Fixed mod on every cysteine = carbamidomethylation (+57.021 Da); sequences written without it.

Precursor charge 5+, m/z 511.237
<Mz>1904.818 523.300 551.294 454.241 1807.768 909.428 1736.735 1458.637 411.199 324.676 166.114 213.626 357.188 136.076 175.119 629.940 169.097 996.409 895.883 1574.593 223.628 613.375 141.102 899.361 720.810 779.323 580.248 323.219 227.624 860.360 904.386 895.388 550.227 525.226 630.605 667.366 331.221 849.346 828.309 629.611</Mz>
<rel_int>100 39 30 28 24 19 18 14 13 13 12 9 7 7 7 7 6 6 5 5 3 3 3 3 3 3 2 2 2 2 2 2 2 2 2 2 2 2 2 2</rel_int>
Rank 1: AERPPPPAYDDRYN(+0.98)GYGGEDRR - strong
Matched intensity: 79%
Bonds covered: 11 of 21
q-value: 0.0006
Source protein: RNA-binding protein 4.1-like isoform X1 (LOC113504925, A0A7E5WR67)
Organism: Trichoplusia ni
Observed mass: 2551.149 Da
Residues the ladder does not order: A1-R3, D11-E19
Peak identities: 136.076 immonium Y, 141.102 int. PA-28, 166.114 y2^2+, 169.097 int. PA, 175.119 y1, 223.628 y3^2+, 227.624 b4^2+, 324.676 b6^2+, 331.221 y2, 357.188 b3, 454.241 b4, 523.300 a5, 525.226 y13^3+, 550.227 int. YDDR, 551.294 b5, 720.810 y12-18^2+, 860.360 y14-17^2+, 895.388 y15-18^2+, 904.386 y15^2+, 1458.637 y12, 1736.735 y14, 1807.768 y15, 1904.818 y16

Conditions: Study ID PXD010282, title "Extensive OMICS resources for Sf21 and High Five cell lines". The study covers Spodoptera frugiperda and Trichoplusia ni. Recorded for this sample: strain: High Five; material: cells; extract: tryptic peptides, high pH reversed-phase prefractionated; method: MaxQuant Andromeda peak list, HCD FTMS. The protease here was trypsin. The peak lists were processed by MaxQuant, which moves fragments of known charge to their 1+ m/z.